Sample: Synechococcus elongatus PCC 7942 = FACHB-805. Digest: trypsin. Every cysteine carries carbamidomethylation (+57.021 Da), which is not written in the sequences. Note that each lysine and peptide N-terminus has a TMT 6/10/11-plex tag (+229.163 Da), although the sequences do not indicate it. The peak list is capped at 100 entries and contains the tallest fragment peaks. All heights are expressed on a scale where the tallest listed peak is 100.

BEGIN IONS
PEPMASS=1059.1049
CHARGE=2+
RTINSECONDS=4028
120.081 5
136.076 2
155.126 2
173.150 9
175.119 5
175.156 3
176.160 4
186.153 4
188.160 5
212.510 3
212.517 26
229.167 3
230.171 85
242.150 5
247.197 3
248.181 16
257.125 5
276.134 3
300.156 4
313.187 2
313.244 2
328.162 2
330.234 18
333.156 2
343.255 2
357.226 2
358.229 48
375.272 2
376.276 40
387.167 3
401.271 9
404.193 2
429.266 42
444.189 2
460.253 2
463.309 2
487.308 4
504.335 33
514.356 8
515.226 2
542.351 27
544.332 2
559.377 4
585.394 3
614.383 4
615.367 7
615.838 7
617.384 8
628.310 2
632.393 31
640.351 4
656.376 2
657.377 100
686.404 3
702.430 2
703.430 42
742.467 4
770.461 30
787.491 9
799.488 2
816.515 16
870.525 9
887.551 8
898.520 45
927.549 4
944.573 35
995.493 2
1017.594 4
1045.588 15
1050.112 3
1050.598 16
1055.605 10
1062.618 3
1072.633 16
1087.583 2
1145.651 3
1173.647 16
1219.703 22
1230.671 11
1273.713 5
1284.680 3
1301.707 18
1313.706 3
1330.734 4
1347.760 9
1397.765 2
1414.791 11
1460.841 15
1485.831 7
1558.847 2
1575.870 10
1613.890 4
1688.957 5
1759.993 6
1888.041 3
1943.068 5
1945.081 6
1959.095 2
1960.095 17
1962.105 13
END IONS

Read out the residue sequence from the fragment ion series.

At charge 2+, a precursor m/z of 1059.1049 gives a neutral mass of 2116.195 Da.

From a start of water plus a proton (19.018), the y ions read from the C-terminal end:
y1 376.276: +357.258 = K(+229.16)
y2 504.335: +128.059 = Q
y3 632.393: +128.058 = Q
y4 703.430: +71.037 = A
y5 816.515: +113.085 = L/I
y6 887.551: +71.036 = A
y7 944.573: +57.022 = G
y8 1072.633: +128.060 = Q
y9 1219.703: +147.070 = F
y10 1347.760: +128.057 = Q
y11 1460.841: +113.081 = L/I
y12 1575.870: +115.029 = D
y13 1688.957: +113.087 = L/I
y14 1759.993: +71.036 = A
From the end of the y ladder to the whole peptide (MH+): 357.21 = Q with the terminal +229.16

b series (read from the N-terminus; start 1.007, a proton):
b1 358.229: +357.222 = Q with the terminal +229.16
b2 429.266: +71.037 = A
b3 542.351: +113.085 = L/I
b4 657.377: +115.026 = D
b5 770.461: +113.084 = L/I
b6 898.520: +128.059 = Q
b7 1045.588: +147.068 = F
b8 1173.647: +128.059 = Q
b9 1230.671: +57.024 = G
b10 1301.707: +71.036 = A
b11 1414.791: +113.084 = L/I
b12 1485.831: +71.040 = A
b13 1613.890: +128.059 = Q
Mass difference, last b ion to MH+ minus H2O: 485.30 = a gap consistent with K(+229.16) + Q

The match is the peptide QALDLQFQGAIAQQK. Its calculated mass is 2116.205 Da. The mass differences alone cannot distinguish L from I.

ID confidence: 0.99
Fragment matches: 120.081 imm(F); 230.171 intact tag; 242.150 LQ internal; 257.125 QQ internal; 276.134 QF internal; 300.156 ALD internal; 313.187 IAQ internal; 328.162 AQQ internal; 330.234 a1; 333.156 FQG internal; 358.229 b1; 376.276 y1; 401.271 a2; 404.193 QFQ internal; 429.266 b2; 487.308 y2-17; 504.335 y2; 514.356 a3; 542.351 b3; 614.383 y3-18; 615.367 y3-17; 632.393 y3; 640.351 b4-17; 657.377 b4; 686.404 y4-17; 703.430 y4; 742.467 a5; 770.461 b5; 799.488 y5-17; 816.515 y5; 870.525 y6-17; 887.551 y6; 898.520 b6; 927.549 y7-17; 944.573 y7; 1017.594 a7; 1045.588 b7; 1050.112 precursor-18^2; 1050.598 precursor-17^2; 1055.605 y8-17; 1072.633 y8; 1145.651 a8; 1173.647 b8; 1219.703 y9; 1230.671 b9; 1273.713 a10; 1284.680 b10-17; 1301.707 b10; 1330.734 y10-17; 1347.760 y10; 1397.765 b11-17; 1414.791 b11; 1460.841 y11; 1485.831 b12; 1558.847 y12-17; 1575.870 y12; 1613.890 b13; 1688.957 y13; 1759.993 y14